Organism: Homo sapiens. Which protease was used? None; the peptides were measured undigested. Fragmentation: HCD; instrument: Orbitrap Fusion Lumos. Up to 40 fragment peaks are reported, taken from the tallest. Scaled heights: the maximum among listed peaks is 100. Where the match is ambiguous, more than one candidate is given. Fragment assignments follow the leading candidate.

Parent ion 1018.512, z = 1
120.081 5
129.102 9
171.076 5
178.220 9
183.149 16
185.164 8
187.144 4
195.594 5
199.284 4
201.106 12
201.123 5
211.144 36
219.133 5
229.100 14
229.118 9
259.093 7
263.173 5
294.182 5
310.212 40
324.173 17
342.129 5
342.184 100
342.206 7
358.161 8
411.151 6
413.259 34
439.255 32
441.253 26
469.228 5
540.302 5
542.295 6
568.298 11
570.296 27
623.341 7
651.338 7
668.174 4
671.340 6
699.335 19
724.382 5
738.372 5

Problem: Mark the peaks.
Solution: 219.133 = y2+, 229.100 = b2+, 342.184 = b3+, 441.253 = b4+, 570.296 = b5+, 699.335 = b6+, 201.123 = y2-H2O+, 201.106 = a2+, 413.259 = a4+, 671.340 = a6+, 310.212 = int PLV, 358.161 = int VEE, 439.255 = int PLVE, 568.298 = int PLVEE

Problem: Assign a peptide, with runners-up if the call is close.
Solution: MPLVEETSL
Confidence: firm
Alternative assignments: nothing close

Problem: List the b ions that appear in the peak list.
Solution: b2, b3, b4, b5 and b6.

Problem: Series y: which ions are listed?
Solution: y2.

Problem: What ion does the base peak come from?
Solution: Assignment for m/z 342.184: b3+, i.e. the first 3 residues (MPL), charge 1+.